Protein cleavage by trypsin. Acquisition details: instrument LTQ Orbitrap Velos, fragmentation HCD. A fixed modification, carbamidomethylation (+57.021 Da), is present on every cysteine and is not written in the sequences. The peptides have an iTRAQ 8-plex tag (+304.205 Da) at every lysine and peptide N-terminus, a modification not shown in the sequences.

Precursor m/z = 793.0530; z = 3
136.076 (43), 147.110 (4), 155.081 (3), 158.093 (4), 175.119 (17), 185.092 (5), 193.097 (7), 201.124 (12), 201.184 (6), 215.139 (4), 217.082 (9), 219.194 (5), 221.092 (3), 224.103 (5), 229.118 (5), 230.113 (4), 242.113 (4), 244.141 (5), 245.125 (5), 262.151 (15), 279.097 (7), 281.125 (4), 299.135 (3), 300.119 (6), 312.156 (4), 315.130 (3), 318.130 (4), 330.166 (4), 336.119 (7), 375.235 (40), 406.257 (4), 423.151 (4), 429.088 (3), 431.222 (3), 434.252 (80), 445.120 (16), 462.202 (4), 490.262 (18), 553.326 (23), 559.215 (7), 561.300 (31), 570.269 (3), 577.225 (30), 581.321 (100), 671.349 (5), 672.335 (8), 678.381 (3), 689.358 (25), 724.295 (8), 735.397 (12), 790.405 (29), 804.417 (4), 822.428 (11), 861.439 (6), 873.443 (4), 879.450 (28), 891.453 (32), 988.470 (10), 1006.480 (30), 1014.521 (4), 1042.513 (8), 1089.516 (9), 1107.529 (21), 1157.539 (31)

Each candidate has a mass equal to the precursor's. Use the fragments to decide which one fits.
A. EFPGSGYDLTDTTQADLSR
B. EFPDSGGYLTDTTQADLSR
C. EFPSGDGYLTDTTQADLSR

Choice A (EFPGSGYDLTDTTQADLSR). Ion matches (b and y): 18 for A, 14 for B and 15 for C.

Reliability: 99%
Assignments:
175.119: y1
262.151: y2
375.235: y3
490.262: y4
561.300: y5
689.358: y6
790.405: y7
891.453: y8
1006.480: y9
1107.529: y10
434.252: b1
581.321: b2
678.381: b3
735.397: b4
822.428: b5
879.450: b6
1042.513: b7
1157.539: b8
158.093: y1-NH3
244.141: y2-H2O
245.125: y2-NH3
671.349: y6-H2O
672.335: y6-NH3
873.443: y8-H2O
988.470: y9-H2O
1089.516: y10-H2O
804.417: b5-H2O
861.439: b6-H2O
406.257: a1
553.326: a2
1014.521: a7
155.081: int(PG)
193.097: int(GY-CO)
201.124: int(LS)
215.139: int(LT)
217.082: int(TD)
221.092: int(GY)
224.103: int(PGS-H2O)
229.118: int(DL)
230.113: int(TQ)
242.113: int(PGS)
279.097: int(YD)
299.135: int(PGSG)
300.119: int(TDT-H2O)
312.156: int(DLT-H2O)
315.130: int(QAD)
318.130: int(TDT)
330.166: int(DLT)
336.119: int(GYD)
423.151: int(SGYD)
462.202: int(PGSGY)
577.225: int(PGSGYD)
136.076: Imm-Y